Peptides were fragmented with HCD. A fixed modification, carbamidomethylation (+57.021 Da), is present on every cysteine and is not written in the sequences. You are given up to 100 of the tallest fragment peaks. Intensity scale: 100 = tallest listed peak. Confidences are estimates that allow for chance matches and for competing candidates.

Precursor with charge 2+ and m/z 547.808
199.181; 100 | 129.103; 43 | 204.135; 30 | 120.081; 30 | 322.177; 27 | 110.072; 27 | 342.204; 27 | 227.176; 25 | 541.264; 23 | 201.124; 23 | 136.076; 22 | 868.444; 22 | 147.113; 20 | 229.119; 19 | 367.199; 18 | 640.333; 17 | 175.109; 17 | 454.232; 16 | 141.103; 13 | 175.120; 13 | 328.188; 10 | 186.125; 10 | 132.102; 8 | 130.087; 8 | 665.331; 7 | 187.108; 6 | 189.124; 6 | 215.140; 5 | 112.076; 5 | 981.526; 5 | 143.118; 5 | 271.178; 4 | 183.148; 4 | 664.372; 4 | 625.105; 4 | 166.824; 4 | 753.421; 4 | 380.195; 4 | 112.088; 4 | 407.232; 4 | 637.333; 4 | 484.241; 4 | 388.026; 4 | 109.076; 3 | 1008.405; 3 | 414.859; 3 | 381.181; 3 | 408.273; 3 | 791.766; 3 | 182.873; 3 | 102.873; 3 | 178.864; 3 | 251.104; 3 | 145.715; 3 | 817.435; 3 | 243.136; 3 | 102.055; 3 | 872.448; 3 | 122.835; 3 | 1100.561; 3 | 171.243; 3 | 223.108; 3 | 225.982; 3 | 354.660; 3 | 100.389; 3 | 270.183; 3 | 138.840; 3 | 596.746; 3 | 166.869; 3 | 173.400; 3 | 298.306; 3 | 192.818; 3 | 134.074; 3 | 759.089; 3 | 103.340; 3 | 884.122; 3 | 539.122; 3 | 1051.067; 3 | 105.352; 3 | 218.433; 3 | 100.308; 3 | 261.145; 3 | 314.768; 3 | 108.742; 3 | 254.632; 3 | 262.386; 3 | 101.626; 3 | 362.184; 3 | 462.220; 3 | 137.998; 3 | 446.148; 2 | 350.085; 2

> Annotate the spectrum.
147.113 [y_1 +K], 204.135 [y_2 +G], 367.199 [y_3 +Y], 454.232 [y_4 +S], 541.264 [y_5 +S], 640.333 [y_6 +V], 753.421 [y_7 +I], 868.444 [y_8 +D], 981.526 [y_9 +L], 227.176 [b_2 +LL], 342.204 [b_3 +D], 129.103 [y_1-H2O], 130.087 [y_1-NH3], 186.125 [y_2-H2O], 187.108 [y_2-NH3], 199.181 [a_2], 201.124 [int. LD-CO], 223.108 [int. SY-CO], 229.119 [int. LD], 251.104 [int. SY], 328.188 [int. DIV], 136.076 [Y immonium]

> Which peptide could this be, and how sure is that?
LLDIVSSYGK
Chance of being right: 0.99
Not ruled out: none

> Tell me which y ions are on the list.
y1, y2, y3, y4, y5, y6, y7, y8 and y9.